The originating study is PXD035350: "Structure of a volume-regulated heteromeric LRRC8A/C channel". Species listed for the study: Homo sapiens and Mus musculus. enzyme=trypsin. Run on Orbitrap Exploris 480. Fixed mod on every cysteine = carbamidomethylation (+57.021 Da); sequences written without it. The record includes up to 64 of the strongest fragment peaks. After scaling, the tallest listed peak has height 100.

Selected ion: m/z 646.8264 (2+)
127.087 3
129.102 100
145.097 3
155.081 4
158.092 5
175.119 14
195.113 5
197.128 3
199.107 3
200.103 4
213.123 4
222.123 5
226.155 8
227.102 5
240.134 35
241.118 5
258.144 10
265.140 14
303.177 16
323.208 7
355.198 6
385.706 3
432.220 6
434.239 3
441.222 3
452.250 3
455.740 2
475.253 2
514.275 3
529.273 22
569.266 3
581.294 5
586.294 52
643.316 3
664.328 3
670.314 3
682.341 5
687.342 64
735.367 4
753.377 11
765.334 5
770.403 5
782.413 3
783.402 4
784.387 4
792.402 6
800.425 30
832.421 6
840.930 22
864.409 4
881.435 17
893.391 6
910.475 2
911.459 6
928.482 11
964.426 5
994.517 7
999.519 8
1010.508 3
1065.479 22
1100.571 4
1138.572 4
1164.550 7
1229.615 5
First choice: KVTAQQMAMER
ID confidence: high
Calculated mass: 1291.6377 Da | Backbone bonds with an ion: 6 of 10 | Residues the ladder does not order: Q6-E10
Annotation:
* 1065.479 = y9
* 175.119 = y1
* 1164.550 = y10
* 893.391 = y7
* 964.426 = y8
* 158.092 = y1-NH3
* 765.334 = y6
Apparently also in the isolation window: KEPPKEETAQLTGPEAGR/3 at m/z 646.67, with b2 258.144, y3 303.177, b3 355.198, y4 432.220, b4 452.250, y5 529.273, y6 586.294, y7 687.342, y8 800.425, y9 928.482, y10 999.519, b9 1010.508, y11 1100.571, b10 1138.572, y12 1229.615